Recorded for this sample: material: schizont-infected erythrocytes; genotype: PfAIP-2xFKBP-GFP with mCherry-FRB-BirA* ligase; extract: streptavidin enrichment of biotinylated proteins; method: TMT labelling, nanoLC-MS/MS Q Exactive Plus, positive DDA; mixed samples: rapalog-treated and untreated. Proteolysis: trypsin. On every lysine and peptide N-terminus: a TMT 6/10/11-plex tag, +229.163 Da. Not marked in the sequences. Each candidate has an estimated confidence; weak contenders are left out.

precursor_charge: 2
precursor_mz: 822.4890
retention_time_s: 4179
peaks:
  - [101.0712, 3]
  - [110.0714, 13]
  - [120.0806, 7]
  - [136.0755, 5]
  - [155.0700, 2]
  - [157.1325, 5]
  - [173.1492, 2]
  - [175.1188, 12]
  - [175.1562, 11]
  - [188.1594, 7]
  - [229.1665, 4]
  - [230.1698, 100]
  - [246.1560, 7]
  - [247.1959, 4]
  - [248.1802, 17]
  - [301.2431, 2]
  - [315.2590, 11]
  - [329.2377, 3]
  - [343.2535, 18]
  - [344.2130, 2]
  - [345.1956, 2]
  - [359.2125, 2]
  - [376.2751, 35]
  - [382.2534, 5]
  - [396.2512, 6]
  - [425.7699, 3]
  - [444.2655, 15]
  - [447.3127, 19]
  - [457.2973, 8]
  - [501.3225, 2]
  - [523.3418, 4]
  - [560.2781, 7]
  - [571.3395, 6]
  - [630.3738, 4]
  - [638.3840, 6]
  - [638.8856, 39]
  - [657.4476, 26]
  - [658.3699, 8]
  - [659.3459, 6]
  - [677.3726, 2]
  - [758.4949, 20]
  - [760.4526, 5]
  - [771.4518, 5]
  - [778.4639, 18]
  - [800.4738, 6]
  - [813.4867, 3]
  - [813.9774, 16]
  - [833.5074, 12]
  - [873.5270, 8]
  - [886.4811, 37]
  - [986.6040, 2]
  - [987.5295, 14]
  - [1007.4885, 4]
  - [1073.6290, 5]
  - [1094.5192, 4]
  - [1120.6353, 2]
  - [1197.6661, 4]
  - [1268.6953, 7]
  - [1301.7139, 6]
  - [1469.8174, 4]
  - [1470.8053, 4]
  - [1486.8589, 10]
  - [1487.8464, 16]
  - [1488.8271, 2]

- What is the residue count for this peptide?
  The peptide is 11 residues long.

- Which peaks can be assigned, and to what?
  y1: 376.2751
y2: 447.3127
y4: 657.4476
y5: 758.4949
y6: 873.5270
y7: 986.6040
y8: 1073.6290
y10: 1301.7139
b1: 343.2535
b2: 457.2973
b3: 571.3395
b4: 658.3699
b5: 771.4518
b6: 886.4811
b7: 987.5295
b9: 1197.6661
b10: 1268.6953
a1: 315.2590
a4: 630.3738
p-18^2+: 813.4867
p-17^2+: 813.9774
cleaved tag: 230.1698

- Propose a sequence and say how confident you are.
  - INNSLDTPIAK (prob. 99%)

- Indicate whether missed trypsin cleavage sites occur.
  No, none.

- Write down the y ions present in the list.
  y1, y2, y4, y5, y6, y7, y8 and y10.